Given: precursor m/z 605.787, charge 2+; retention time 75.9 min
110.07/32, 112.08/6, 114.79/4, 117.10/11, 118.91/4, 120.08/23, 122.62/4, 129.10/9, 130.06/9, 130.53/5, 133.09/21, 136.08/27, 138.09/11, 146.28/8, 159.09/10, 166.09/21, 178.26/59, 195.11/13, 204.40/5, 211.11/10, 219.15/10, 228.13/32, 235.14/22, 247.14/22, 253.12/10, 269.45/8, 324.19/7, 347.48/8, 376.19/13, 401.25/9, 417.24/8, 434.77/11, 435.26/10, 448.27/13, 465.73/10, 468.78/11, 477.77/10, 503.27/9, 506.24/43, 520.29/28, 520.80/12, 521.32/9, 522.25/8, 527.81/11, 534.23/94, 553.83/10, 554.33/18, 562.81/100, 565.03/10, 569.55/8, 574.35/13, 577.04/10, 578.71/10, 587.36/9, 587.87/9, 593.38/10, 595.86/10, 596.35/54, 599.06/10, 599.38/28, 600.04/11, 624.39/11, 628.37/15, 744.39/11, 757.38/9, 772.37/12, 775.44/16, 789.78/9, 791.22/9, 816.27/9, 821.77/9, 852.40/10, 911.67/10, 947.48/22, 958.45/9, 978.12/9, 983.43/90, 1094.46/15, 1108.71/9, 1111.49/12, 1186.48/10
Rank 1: VQMQREWSF
Probability correct: 99%
Calculated mass: 1209.5601 Da; Backbone bonds with an ion: 6 of 8; Protein: Fanconi anemia group A protein (FANCA, O15360); Taxon: Homo sapiens; Observed mass: 1209.559 Da; Order not fixed by the main ion series: Q4-E6
Interpreted peaks: 120.08 is Imm-F; 159.09 is Imm-W; 166.09 is y1; 211.11 is b2-NH3; 228.13 is b2; 253.12 is y2; 772.37 is b6; 852.40 is y6; 958.45 is b7; 983.43 is y7; 1094.46 is y8-NH3; 1111.49 is y8

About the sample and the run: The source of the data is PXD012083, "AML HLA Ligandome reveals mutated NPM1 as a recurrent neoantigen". The sample was obtained from Homo sapiens. Sample details: clinical group: acute myeloid leukemia; extract: HLA-bound peptides (immunoprecipitation). The peptides went into the measurement without being digested by a protease. Fragmented by HCD.